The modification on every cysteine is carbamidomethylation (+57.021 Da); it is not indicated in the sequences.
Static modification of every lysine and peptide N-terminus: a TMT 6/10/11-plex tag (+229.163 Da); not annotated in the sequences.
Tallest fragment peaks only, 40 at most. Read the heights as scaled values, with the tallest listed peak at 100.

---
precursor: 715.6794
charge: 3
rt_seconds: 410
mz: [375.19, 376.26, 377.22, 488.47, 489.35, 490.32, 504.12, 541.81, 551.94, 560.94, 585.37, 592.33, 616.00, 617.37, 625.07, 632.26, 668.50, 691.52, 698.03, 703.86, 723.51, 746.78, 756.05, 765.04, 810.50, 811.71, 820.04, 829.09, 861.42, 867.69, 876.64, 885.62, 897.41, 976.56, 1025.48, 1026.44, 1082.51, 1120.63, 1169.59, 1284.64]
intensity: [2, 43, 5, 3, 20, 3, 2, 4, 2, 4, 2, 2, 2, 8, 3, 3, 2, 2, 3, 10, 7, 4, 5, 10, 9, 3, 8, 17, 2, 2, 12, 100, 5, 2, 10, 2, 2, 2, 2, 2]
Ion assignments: 376.26 (y(1)); 489.35 (y(2)); 617.37 (y(3)); 861.42 (y(5)); 976.56 (y(6)); 1120.63 (y(8)); 560.94 (y(8)++); 625.07 (y(9)++); 668.50 (y(10)++); 592.33 (b(3)); 723.51 (b(4)); 810.50 (b(5)); 897.41 (b(6)); 1025.48 (b(7)); 1082.51 (b(8)); 541.81 (b(8)++); 1169.59 (b(9)); 585.37 (b(9)++); 1284.64 (b(10)); 765.04 (b(12)++); 829.09 (b(13)++); 885.62 (b(14)++); 551.94 (y(8)-H2O++); 691.52 (b(11)-H2O++); 756.05 (b(12)-H2O++); 820.04 (b(13)-H2O++); 876.64 (b(14)-H2O++); 377.22 (y(1) 13C); 490.32 (y(2) 13C); 1026.44 (b(7) 13C)
Suggested sequence: TTCMSSQGSDDEQIK (almost certain)
PTMs: only the fixed ones
Molecular formula: C80[13C]8H147N21[15N]2O34S2
Precursor mass error: +1.5 ppm
Share of listed intensity explained: 90%
Bond coverage: 11 of 14
From protein: Septin-10 (SEPTIN10, Q9P0V9)
Location: 20-34
Taxon: Homo sapiens
Neutral mass: 2144.016 Da

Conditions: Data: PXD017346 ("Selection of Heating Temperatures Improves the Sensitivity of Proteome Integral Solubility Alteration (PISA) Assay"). The sample derives from Homo sapiens. Recorded for this sample: material: cell line lysate. Enzyme: trypsin. Fragment spectra were generated by CID and measured on Orbitrap Fusion. Fragment masses are of low resolution, good to about 0.5 m/z.